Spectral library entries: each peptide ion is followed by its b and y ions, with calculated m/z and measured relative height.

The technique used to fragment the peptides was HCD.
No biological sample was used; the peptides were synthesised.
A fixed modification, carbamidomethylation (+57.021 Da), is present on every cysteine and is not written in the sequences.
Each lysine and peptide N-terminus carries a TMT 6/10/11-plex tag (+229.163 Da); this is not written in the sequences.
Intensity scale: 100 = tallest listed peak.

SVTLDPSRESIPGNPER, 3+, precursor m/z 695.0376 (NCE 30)
175.119 4 y1
669.331 4 y6
669.842 100 y12++
707.891 1 b11++
745.429 47 b5
841.949 3 b14++
954.997 3 b16++

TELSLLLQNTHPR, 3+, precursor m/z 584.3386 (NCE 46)
175.119 19 y1
272.172 40 y2
331.218 11 b1
409.231 8 y3
460.260 54 b2
510.278 9 y4
573.345 43 b3
624.321 18 y5
660.377 100 b4
752.380 18 y6
773.461 36 b5
865.464 13 y7
886.545 10 b6
978.548 4 y8
999.629 1 b7

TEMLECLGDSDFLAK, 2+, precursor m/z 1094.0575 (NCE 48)
331.218 34 b1
376.276 25 y1
447.313 18 y2
460.260 100 b2
560.397 6 y3
591.301 48 b3
704.385 18 b4
707.465 4 y4
833.428 15 b5
909.524 1 y6
993.458 5 b6